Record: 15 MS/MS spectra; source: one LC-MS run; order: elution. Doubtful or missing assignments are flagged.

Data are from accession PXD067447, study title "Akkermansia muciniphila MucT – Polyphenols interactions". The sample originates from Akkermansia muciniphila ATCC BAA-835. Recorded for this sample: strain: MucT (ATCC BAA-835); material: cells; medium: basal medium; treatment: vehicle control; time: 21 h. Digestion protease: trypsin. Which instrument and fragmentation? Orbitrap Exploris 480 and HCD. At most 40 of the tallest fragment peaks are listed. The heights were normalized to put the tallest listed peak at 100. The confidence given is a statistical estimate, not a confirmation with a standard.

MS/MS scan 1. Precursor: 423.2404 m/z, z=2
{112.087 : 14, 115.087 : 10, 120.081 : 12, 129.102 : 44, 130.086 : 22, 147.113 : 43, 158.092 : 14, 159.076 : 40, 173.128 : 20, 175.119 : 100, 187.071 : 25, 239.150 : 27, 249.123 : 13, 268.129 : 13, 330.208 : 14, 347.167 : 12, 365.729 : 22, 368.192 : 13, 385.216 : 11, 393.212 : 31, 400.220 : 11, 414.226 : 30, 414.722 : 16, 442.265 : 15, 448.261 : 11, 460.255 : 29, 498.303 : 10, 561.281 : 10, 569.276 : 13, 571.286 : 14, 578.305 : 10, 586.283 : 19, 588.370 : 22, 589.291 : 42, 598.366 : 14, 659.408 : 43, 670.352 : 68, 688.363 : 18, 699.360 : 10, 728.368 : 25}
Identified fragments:
147.113  y1 +K
588.370  y5
659.408  y6 +A
330.208  y6^2
365.729  y7^2 +A
187.071  b2 +DA
586.283  b6
699.360  b7 +L
129.102  y1-18
130.086  y1-17
442.265  y4-18
368.192  b4-18
249.123  b5-18^2
159.076  a2
414.722  precursor-17^2
400.220  internal-AAKE
Possible sequences:
* DAAKEALK (prob. 99%)
Formula: C36H64N10O13; Monoisotopic mass: 844.4654 Da; Backbone bonds with an ion: 5 of 7; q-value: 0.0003

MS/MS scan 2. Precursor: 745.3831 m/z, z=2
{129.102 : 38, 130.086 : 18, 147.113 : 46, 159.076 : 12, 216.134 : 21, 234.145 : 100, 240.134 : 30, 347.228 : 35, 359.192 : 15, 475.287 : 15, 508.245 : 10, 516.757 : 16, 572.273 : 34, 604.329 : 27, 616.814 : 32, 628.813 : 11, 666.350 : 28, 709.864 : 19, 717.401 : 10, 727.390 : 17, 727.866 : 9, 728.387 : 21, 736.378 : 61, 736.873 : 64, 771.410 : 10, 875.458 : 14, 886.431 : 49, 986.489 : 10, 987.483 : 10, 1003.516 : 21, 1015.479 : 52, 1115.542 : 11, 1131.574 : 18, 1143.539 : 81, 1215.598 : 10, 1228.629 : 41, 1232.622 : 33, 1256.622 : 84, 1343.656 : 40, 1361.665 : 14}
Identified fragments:
147.113  y1 +K
234.145  y2 +S
347.228  y3 +L
475.287  y4 +Q
604.329  y5 +E
875.458  y7 +RD
1003.516  y8 +Q
1131.574  y9 +Q
1232.622  y10 +T
616.814  y10^2
666.350  y11^2 +V
709.864  y12^2 +S
159.076  b2 +AS
359.192  b4 +VT
771.410  b7 +QQR
886.431  b8 +D
1015.479  b9 +E
508.245  b9^2
1143.539  b10 +Q
572.273  b10^2
1256.622  b11 +L
628.813  b11^2
1343.656  b12 +S
129.102  y1-18
130.086  y1-17
216.134  y2-18
986.489  y8-17
1215.598  y10-17
240.134  b3-18
987.483  a9
1115.542  a10
1228.629  a11
736.378  precursor-18^2
736.873  precursor-17^2
Possible sequences:
* ASVTQQRDEQLSK (prob. 99%)
Formula: C60H104N20O24; Monoisotopic mass: 1488.7532 Da; Backbone bonds with an ion: 12 of 12; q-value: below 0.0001

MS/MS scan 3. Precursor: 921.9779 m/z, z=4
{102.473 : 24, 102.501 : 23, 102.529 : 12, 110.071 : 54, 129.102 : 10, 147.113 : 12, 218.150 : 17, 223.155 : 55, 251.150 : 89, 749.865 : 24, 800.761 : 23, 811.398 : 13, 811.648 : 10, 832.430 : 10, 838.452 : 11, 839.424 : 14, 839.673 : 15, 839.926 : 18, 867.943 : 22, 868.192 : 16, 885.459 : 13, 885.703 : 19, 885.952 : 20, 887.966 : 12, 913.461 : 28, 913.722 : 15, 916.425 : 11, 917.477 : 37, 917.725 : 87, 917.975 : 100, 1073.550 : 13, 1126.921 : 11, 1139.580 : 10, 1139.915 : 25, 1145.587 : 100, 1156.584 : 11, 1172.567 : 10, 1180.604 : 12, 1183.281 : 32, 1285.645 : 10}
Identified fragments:
147.113  y1 +K
218.150  y2 +A
1172.567  y11
1285.645  y12 +L
839.926  y16^2
1145.587  y31^3
1183.281  y32^3 +L
251.150  b2 +HL
800.761  b21^3
838.452  b22^3 +L
1156.584  b31^3
129.102  y1-18
223.155  a2
917.477  precursor-18^4
917.725  precursor-17^4
110.071  immonium H
917.975  precursor-17^4 M+1
Possible sequences:
* HLGTSQIYLKREDLNHTGAHKLNHCMGEGLLAK (prob. 60%)

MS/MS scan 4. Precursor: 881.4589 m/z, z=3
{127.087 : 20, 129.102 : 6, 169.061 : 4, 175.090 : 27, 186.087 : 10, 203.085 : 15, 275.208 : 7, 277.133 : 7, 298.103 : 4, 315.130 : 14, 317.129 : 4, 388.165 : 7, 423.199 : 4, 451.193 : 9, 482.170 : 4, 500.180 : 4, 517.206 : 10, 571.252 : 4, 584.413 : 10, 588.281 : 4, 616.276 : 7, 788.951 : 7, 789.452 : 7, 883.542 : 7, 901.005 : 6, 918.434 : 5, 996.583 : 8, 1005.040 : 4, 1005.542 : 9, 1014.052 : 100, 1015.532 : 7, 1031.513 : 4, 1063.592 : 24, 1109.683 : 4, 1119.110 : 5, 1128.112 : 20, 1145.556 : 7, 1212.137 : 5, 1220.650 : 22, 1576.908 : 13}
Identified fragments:
275.208  y2 +KK
584.413  y5 +PLV
996.583  y9
1576.908  y14
788.951  y14^2
901.005  y16^2 +SH
1014.052  y18^2 +PE
1063.592  y19^2 +V
1128.112  y20^2 +E
1220.650  y22^2 +GQ
203.085  b2 +AM
388.165  b4 +GQ
517.206  b5 +E
616.276  b6 +V
129.102  y1-18
1005.040  y18-18^2
1005.542  y18-17^2
1119.110  y20-18^2
1212.137  y22-17^2
500.180  b5-17
175.090  a2
588.281  a6
186.087  internal-GQ
315.130  internal-GQE
317.129  internal-MGQ
451.193  internal-PESH
789.452  y14^2 M+1
Possible sequences:
* AMGQEVPESHPQLELNPSNPLVKK (prob. 90%)
Formula: C115H188N32O37S; Monoisotopic mass: 2641.3534 Da; Backbone bonds with an ion: 9 of 23; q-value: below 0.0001

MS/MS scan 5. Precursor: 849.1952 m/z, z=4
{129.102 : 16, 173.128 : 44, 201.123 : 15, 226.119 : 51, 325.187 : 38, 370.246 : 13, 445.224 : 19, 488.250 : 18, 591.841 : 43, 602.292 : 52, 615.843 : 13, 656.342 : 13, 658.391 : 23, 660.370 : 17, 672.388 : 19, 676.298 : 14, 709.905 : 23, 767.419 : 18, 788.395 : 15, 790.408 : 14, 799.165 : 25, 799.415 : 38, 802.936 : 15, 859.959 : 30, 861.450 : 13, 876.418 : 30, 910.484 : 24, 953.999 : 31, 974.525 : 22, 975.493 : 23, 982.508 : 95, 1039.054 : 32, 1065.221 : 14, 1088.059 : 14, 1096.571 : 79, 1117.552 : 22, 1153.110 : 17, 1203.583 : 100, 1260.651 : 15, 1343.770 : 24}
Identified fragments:
591.841  y10^2
660.370  y11^2 +H
709.905  y12^2 +V
767.419  y13^2 +D
802.936  y14^2 +A
859.959  y15^2 +N
910.484  y16^2 +T
953.999  y17^2 +S
982.508  y18^2 +G
1039.054  y19^2 +L
1096.571  y20^2 +D
1153.110  y21^2 +I
1260.651  y23^2 +NT
1065.221  y29^3
799.165  y29^4
201.123  b2 +TV
1088.059  y20-17^2
173.128  a2
226.119  internal-PQ
325.187  internal-VPQ
488.250  internal-PQVY
799.415  y29^4 M+1
Possible sequences:
* TVPQVYSVNTIDLGSTNADVHPPFKRPVGER (prob. 99%)
Formula: C150H237N43O47; Monoisotopic mass: 3392.7477 Da; Backbone bonds with an ion: 14 of 30; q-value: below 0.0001
Likely interfering peptide: IADAQKYALKAGIPMVTVNDSGGAR [z=3] - y7 676.298, b7 790.408, b8 861.450, y9 876.418, b9 974.525, y10 975.493, y12 1203.583, b13 1343.770

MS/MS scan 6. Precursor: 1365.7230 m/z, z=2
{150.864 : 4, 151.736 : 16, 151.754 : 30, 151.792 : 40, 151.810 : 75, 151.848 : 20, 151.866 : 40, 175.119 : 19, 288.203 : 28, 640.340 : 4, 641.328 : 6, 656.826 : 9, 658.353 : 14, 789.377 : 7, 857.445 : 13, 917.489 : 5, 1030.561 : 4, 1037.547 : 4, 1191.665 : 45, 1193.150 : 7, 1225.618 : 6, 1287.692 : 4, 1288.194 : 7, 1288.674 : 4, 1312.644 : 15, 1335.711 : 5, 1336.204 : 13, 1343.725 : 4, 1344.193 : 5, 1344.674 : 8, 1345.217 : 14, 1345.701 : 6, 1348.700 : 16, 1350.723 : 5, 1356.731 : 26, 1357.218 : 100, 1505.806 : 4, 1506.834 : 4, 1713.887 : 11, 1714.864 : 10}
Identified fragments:
175.119  y1 +R
288.203  y2 +I
658.353  y6
789.377  y7 +M
917.489  y8 +K
1030.561  y9 +I
1505.806  y14
640.340  b7
1225.618  b12
641.328  y6-17
1037.547  y19-17^2
1193.150  y22-18^2
1356.731  precursor-18^2
1357.218  precursor-17^2
Possible sequences:
* AAGQQAIVSNREAGYALIKMPSGEIR (prob. 90%)
Formula: C117H196N36O37S; Monoisotopic mass: 2729.4283 Da; Backbone bonds with an ion: 8 of 25; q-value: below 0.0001

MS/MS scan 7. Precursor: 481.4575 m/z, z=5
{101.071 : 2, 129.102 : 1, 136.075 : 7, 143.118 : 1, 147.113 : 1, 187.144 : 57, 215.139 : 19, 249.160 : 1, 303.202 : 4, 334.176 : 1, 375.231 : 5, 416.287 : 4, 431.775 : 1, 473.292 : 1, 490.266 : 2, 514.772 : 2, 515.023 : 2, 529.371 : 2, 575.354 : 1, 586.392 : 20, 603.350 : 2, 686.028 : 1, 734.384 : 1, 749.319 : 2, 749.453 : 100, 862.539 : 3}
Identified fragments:
734.384  y6
686.028  y16^3
249.160  a2
136.075  immonium Y
Possible sequences:
* LYAPLFRMEEYKKPEFSVR (prob. 60%)
Likely interfering peptide: TLYGIIGVK [z=2] - y1 147.113, b2 215.139, y3 303.202, y4 416.287, y5 529.371, y6 586.392, y7 749.453, y8 862.539

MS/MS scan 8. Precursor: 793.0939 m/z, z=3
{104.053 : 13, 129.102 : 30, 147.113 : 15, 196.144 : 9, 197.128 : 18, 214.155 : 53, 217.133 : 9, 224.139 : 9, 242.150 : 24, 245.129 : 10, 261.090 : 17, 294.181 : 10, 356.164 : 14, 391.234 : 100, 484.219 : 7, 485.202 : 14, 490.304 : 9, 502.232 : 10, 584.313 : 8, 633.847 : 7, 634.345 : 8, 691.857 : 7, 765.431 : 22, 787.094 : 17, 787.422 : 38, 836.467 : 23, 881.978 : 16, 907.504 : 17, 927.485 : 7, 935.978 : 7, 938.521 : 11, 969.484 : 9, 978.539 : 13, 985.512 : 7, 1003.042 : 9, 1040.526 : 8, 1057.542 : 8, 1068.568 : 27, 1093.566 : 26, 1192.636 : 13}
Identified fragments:
147.113  y1 +K
294.181  y2 +F
391.234  y3 +P
490.304  y4 +V
765.431  y7 +GAF
836.467  y8 +A
907.504  y9 +A
978.539  y10 +A
1093.566  y11 +D
1192.636  y12 +V
881.978  y18^2
938.521  y19^2 +L
1003.042  y20^2 +E
1068.568  y21^2 +M
242.150  b2 +QI
502.232  b4 +ME
1057.542  b10
129.102  y1-18
224.139  b2-18
356.164  b3-17
484.219  b4-18
485.202  b4-17
584.313  b11-18^2
633.847  b12-18^2
634.345  b12-17^2
691.857  b13-17^2
935.978  b19-17^2
985.512  b20-17^2
214.155  a2
787.094  precursor-18^3
787.422  precursor-17^3
197.128  internal-VP
217.133  internal-PF-28
245.129  internal-PF
261.090  internal-ME
104.053  immonium M
Possible sequences:
* QIMELGAKDAKVDAAAGAFVPFK (prob. 99%)
Formula: C108H173N27O31S; Monoisotopic mass: 2376.2512 Da; Backbone bonds with an ion: 15 of 22; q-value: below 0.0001

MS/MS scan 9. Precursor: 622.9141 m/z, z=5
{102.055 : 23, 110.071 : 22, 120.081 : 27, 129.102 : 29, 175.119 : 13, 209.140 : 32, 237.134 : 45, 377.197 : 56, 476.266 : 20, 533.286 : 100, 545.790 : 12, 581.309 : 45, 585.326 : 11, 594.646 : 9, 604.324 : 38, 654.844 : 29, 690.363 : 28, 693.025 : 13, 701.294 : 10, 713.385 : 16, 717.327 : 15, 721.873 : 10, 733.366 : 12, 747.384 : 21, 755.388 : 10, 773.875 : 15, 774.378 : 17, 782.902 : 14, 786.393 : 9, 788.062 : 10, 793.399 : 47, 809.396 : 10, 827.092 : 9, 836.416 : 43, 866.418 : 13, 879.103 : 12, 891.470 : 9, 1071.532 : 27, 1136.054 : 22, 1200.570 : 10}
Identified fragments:
175.119  y1 +R
377.197  y3 +AM
476.266  y4 +V
533.286  y5 +G
604.324  y6 +A
733.366  y7 +E
717.327  y13^2
773.875  y14^2 +L
809.396  y15^2 +A
866.418  y16^2 +N
237.134  b2 +HV
545.790  b10^2
581.309  b11^2 +A
654.844  b12^2 +F
690.363  b13^2 +A
747.384  b14^2 +N
782.902  b15^2 +A
693.025  b20^3
793.399  b22^3 +WD
836.416  b23^3 +E
879.103  b25^3 +AG
209.140  a2
102.055  immonium E
110.071  immonium H
120.081  immonium F
774.378  y14^2 M+1
Possible sequences:
* HVIGENARVNAFANALARGDWDEAGVAMR (prob. 99%)
Formula: C133H208N44O41S; Monoisotopic mass: 3109.5264 Da; Backbone bonds with an ion: 15 of 28; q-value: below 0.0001

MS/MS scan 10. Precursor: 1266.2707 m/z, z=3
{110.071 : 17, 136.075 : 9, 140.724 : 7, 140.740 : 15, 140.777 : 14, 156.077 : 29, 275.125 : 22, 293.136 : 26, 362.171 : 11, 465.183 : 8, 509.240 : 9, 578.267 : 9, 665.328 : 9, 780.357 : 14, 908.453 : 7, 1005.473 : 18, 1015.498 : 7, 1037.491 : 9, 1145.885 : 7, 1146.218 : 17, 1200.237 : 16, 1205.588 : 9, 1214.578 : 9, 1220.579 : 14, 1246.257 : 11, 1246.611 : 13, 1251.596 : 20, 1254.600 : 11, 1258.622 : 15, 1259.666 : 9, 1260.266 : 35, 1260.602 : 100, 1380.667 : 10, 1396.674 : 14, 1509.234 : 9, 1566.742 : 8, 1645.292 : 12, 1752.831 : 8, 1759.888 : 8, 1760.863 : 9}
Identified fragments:
156.077  y1 +H
293.136  y2 +H
465.183  y4 +GD
578.267  y5 +L
1005.473  y9
1015.498  y18^2
1380.667  y27^2
1509.234  y29^2 +KE
1566.742  y30^2 +D
1145.885  y33^3 +FGV
1200.237  y34^3 +Y
362.171  b3 +TPY
509.240  b4 +F
665.328  b6 +GV
780.357  b7 +D
908.453  b8 +K
1037.491  b9 +E
1396.674  b27^2
1752.831  b34^2
275.125  y2-18
1260.266  precursor-18^3
1260.602  precursor-17^3
110.071  immonium H
136.075  immonium Y
1146.218  y33^3 M+1
Possible sequences:
* TPYFGVDKEGGTGVNSSAPIRNSGVWDALNELGDHH (prob. 90%)
Formula: C165H246N48O56; Monoisotopic mass: 3795.7877 Da; Backbone bonds with an ion: 13 of 35; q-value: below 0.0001

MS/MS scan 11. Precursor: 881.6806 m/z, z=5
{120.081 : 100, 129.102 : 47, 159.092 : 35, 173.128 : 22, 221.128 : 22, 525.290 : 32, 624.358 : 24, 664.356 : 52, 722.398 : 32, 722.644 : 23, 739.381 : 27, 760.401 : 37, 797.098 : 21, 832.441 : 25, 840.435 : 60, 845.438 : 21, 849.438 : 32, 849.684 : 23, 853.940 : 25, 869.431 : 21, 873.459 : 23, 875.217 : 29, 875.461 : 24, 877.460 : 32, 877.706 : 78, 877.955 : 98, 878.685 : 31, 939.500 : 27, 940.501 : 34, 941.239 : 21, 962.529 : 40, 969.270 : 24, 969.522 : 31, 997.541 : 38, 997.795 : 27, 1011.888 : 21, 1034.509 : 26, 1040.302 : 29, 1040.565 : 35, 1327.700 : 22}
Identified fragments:
525.290  y5
624.358  y6 +V
739.381  y7 +D
840.435  y8 +T
939.500  y9 +V
962.529  y26^3
760.401  b13^2
1040.565  b9-18
221.128  a2
120.081  immonium F
159.092  immonium W
Possible sequences:
* FTGLLIEHFEGKFPTWLSPEQVRVLPISDKVTDVAAAHR (prob. 60%)

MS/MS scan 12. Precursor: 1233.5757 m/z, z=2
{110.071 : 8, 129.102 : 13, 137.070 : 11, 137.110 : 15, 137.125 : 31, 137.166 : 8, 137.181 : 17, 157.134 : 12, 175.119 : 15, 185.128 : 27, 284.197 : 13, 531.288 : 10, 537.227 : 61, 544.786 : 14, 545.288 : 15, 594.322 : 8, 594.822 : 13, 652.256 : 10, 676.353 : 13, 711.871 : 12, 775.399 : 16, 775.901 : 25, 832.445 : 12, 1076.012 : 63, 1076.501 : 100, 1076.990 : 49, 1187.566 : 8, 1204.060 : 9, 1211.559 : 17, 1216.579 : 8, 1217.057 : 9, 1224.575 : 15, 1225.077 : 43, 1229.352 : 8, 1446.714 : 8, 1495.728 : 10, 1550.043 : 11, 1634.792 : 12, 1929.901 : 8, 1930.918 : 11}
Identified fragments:
175.119  y1 +R
537.227  y5
652.256  y6 +D
1076.012  y18^2
1929.901  b16
676.353  b12-17^2
1224.575  precursor-18^2
1225.077  precursor-17^2
284.197  internal-LGL
110.071  immonium H
1930.918  b16 M+1
Possible sequences:
* TVDSFHRELGLIMWEDCGMAR (prob. 60%)

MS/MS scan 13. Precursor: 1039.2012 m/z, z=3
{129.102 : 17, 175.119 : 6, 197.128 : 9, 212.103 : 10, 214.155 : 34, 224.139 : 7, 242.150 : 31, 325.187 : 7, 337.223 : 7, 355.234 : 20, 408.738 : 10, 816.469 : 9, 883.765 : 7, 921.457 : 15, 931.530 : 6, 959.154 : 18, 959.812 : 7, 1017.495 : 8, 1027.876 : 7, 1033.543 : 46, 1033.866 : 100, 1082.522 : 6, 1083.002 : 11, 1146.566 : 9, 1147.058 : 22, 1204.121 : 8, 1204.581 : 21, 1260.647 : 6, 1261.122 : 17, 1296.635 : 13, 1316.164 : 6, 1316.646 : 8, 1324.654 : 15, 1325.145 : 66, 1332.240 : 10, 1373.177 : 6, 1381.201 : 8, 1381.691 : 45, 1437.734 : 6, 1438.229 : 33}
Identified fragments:
175.119  y1 +R
816.469  y7
408.738  y7^2
1082.522  y17^2
1146.566  y18^2 +K
1324.654  y22^2
1381.201  y23^2 +L
1437.734  y24^2 +I
242.150  b2 +QI
355.234  b3 +I
224.139  b2-18
337.223  b3-18
214.155  a2
1033.543  precursor-17^3
1147.058  y18^2 M+1
Possible sequences:
* QIILGAIDKMWQEHLYNMDSLREGVR (prob. 90%)
Formula: C137H219N39O40S2; Monoisotopic mass: 3114.5743 Da; Backbone bonds with an ion: 7 of 25; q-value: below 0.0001

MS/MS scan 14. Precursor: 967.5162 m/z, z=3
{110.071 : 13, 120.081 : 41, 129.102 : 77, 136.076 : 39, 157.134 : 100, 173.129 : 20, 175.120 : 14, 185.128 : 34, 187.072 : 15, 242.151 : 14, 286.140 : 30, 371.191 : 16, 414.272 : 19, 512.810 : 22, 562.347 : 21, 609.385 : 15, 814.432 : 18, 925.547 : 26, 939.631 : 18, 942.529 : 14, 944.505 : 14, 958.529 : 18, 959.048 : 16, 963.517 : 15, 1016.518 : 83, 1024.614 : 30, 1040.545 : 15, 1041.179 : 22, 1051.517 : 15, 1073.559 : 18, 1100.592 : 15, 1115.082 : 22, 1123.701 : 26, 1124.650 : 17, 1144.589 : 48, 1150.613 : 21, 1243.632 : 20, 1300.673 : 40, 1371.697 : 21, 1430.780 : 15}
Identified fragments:
175.120  y1 +R
1016.518  y8
1144.589  y9 +Q
1243.632  y10 +V
1300.673  y11 +G
1371.697  y12 +A
925.547  b9
1024.614  b10 +V
512.810  b10^2
1123.701  b11 +V
562.347  b11^2
1430.780  b14 +FCG
173.129  a2
157.134  internal-AI-28
185.128  internal-AI
242.151  internal-GAI
286.140  internal-LDG
120.081  immonium F
Possible sequences:
* SLRVLDGAIVVFCGVAGVQPQTETVWR (prob. 90%)
Formula: C130H210N36O37S; Monoisotopic mass: 2899.5378 Da; Backbone bonds with an ion: 10 of 26; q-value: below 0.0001

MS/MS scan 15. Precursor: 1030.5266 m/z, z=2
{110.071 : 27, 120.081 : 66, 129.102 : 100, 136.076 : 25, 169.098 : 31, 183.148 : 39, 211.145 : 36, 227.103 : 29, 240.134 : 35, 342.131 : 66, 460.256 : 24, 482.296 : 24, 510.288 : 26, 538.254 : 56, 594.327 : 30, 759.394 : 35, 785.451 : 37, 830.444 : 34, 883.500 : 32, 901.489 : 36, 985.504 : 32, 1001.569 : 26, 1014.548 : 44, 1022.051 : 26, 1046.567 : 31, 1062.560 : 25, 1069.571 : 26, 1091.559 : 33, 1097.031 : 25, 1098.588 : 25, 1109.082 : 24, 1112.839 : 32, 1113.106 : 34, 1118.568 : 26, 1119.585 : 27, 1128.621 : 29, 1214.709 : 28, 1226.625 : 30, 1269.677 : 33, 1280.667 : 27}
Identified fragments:
759.394  b8
830.444  b9 +A
901.489  b10 +A
1014.548  b11 +I
120.081  immonium F
Possible sequences:
* EGIAAFAVAAILMPEDLTMP (prob. 60%)